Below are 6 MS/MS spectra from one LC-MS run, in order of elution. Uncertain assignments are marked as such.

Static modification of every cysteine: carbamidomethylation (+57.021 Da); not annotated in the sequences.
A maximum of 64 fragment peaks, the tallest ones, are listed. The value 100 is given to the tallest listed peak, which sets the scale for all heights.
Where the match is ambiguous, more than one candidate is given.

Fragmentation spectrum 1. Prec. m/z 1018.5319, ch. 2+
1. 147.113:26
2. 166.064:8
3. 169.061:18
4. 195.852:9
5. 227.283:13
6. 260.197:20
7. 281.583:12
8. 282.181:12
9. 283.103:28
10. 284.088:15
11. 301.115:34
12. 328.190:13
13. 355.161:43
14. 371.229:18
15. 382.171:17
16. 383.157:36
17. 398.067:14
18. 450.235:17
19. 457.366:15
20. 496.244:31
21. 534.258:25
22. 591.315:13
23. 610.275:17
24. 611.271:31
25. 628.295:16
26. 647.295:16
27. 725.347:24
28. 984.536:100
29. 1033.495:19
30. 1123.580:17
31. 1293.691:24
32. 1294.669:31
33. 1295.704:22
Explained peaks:
984.536	y9
383.157	b4-NH3
301.115	b3
611.271	b6-NH3
496.244	b5-NH3
283.103	b3-H2O
147.113	y1
1293.691	y12
260.197	y2
1033.495	b10-NH3
169.061	b2-NH3
371.229	y3-H2O
382.171	b4-H2O
628.295	b6
284.088	b3-NH3
328.190	int DVL
282.181	int PAL
Best candidate: QGDVLDLTAHPALANEELK via the M+2 peak
Confidence: fairly high
Intensity explained: 61% | Bonds covered: 6 of 18 | Observed mass: 2035.049 Da (M+2 peak) | Residues whose order the peaks leave open: Q1-D3, V4-D6, T8-H10, P11-E17

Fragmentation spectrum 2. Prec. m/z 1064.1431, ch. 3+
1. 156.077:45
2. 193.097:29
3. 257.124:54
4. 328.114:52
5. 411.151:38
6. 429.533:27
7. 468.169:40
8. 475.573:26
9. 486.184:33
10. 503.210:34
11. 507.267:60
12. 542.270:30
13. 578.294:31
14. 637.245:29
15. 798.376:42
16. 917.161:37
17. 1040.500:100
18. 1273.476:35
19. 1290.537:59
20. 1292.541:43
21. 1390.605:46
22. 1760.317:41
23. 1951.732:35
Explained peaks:
1040.500	b9
507.267	y4
1290.537	y11
257.124	y2
328.114	int PDD
156.077	y1
798.376	b7
503.210	int YMAH
486.184	int PDDTG
Best candidate: TPQGWLDIEPDDTGYLVNCGSYMAHITH
Confidence: fairly high
Intensity explained: 50% | Bonds covered: 6 of 27 | Observed mass: 3189.407 Da | Residues whose order the peaks leave open: T1-D7, I8-E9, P10-V17, N18-A24, H25-I26

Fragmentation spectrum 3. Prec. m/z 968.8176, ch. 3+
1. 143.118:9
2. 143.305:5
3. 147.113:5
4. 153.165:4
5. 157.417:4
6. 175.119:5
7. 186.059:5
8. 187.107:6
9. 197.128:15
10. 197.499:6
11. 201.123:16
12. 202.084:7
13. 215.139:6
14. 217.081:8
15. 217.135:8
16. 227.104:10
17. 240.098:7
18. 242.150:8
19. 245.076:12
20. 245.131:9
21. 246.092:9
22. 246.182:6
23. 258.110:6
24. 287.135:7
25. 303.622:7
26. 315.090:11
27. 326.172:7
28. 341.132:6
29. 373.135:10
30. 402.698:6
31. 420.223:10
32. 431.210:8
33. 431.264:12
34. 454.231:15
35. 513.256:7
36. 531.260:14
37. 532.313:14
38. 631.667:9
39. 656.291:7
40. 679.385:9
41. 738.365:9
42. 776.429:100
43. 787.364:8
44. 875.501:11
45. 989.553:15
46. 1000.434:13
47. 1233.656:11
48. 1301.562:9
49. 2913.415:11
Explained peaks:
776.429	y7
197.128	b2-H2O
454.231	int PEVQ
989.553	y9
531.260	int PFTGQ
532.313	y5
431.264	y4
245.076	int DE
875.501	y8
1233.656	y11
373.135	int DEQ
227.104	int EP
246.092	int MN
738.365	b7-H2O
245.131	int LM
679.385	y6
217.081	int SE
242.150	int QL
431.210	b4
326.172	int PEV
656.291	int PEVQSD
240.098	int EQ-H2O
287.135	int TGQ
246.182	y2
215.139	b2
258.110	int EQ
147.113	y1
Best candidate: LTSEPEVQSDVDEQLLMNVPFTGQVK via the M+1 peak
Confidence: fairly high
Intensity explained: 67% | Bonds covered: 11 of 25 | Observed mass: 2903.431 Da (M+1 peak) | Residues whose order the peaks leave open: L1-T2, S3-E4, P5-L15, L16-M17, G23-Q24

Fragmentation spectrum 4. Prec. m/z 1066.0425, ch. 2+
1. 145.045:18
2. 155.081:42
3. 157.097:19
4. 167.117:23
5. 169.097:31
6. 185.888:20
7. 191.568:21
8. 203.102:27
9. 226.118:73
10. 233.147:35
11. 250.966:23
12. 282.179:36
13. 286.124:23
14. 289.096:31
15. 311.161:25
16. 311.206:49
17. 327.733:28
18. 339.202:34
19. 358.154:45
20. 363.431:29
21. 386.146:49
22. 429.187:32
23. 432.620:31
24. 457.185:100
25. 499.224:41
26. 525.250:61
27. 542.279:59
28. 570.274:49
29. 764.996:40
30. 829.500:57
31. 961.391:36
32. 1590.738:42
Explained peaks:
457.185	b5
226.118	int GPA
386.146	b4
570.274	b6
358.154	a4
282.179	int PAI
233.147	y2
339.202	int GPAI
429.187	a5
289.096	b3
Best candidate: ACGPAILAQEDMVKDVVTTL
Confidence: medium
Observed mass: 2130.070 Da

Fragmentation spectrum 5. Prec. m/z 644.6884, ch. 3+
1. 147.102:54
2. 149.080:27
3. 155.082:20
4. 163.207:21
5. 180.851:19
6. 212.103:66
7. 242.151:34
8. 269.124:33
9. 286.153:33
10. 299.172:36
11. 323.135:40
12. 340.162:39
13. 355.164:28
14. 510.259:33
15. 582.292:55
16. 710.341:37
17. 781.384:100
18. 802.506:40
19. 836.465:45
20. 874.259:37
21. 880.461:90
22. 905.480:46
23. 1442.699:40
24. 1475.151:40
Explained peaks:
781.384	b7
880.461	b8
212.103	b2
582.292	b5
323.135	b3-H2O
340.162	int PNQ
710.341	b6
299.172	int QAV
269.124	int GPN
355.164	int PEQ
Best candidate: NPEQLQAVIGQLGPNQIL
Confidence: fairly high
Intensity explained: 52% | Bonds covered: 5 of 17 | Observed mass: 1931.043 Da | Residues whose order the peaks leave open: N1-P2, E3-L5, I9-L18

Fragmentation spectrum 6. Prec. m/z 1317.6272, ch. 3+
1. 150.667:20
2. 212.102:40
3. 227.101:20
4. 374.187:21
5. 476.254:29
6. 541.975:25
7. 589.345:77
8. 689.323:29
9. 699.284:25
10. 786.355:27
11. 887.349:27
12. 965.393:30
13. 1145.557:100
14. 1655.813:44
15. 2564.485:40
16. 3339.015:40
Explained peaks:
1145.557	y10
589.345	y5
1655.813	y14
212.102	int NP
476.254	y4
227.101	int PE
Best candidate: LACAVPTEQFNPDNFPEYLSPNIWPQESDLPGFR via the M+2 peak
Confidence: low
Observed mass: 3949.860 Da (M+2 peak)

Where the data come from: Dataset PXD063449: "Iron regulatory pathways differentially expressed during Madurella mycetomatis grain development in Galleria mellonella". Sample source (organism): Madurella mycetomatis. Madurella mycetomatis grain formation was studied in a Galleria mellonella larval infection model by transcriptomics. Conditions of this sample: strain: MM55; material: mycelia; treatment: iron limitation; time: 7 days; medium: iron-deplete yeast nitrogen base with glucose and glutamine, pH 6.5; extract: SDS lysate, FASP tryptic digest. The protease here was trypsin. Instrument and fragmentation method: Q Exactive, HCD.